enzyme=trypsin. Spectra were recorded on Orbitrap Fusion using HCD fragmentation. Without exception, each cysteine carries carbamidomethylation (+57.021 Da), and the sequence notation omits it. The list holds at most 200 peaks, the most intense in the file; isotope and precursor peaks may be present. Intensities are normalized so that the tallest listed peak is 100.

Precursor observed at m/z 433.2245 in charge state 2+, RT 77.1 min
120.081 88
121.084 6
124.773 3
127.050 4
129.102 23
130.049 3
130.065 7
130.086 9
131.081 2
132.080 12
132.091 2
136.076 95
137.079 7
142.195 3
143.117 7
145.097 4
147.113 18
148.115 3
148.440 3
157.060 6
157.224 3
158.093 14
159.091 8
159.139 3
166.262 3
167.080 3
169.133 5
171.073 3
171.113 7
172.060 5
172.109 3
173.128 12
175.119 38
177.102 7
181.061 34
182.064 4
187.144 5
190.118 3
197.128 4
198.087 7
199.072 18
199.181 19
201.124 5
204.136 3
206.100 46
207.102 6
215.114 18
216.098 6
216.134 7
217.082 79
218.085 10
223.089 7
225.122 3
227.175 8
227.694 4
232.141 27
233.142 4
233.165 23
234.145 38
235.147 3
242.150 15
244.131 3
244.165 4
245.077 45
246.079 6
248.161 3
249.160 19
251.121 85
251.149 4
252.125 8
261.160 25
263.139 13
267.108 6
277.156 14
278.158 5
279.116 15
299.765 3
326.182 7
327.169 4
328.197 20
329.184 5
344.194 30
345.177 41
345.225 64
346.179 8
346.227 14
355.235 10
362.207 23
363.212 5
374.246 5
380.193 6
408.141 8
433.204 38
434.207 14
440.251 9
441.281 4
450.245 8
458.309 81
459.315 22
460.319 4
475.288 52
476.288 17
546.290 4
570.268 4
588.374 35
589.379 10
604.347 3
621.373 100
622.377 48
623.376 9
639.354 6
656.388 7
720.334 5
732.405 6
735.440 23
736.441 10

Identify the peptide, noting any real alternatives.
DEYLLGR
P(correct): 0.98

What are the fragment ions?
175.12 → y_1 +R
232.14 → y_2 +G
345.23 → y_3 +L
458.31 → y_4 +L
621.37 → y_5 +Y
245.08 → b_2 +DE
408.14 → b_3 +Y
158.09 → y_1-NH3
215.11 → y_2-NH3
328.20 → y_3-NH3
441.28 → y_4-NH3
604.35 → y_5-NH3
732.41 → y_6-H2O
217.08 → a_2
136.08 → imm. Y
137.08 → imm. Y 13C
218.09 → a_2 13C
233.14 → y_2 13C
246.08 → b_2 13C
346.23 → y_3 13C
459.32 → y_4 13C
460.32 → y_4 13C2
622.38 → y_5 13C
623.38 → y_5 13C2

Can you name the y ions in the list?
y1, y2, y3, y4 and y5.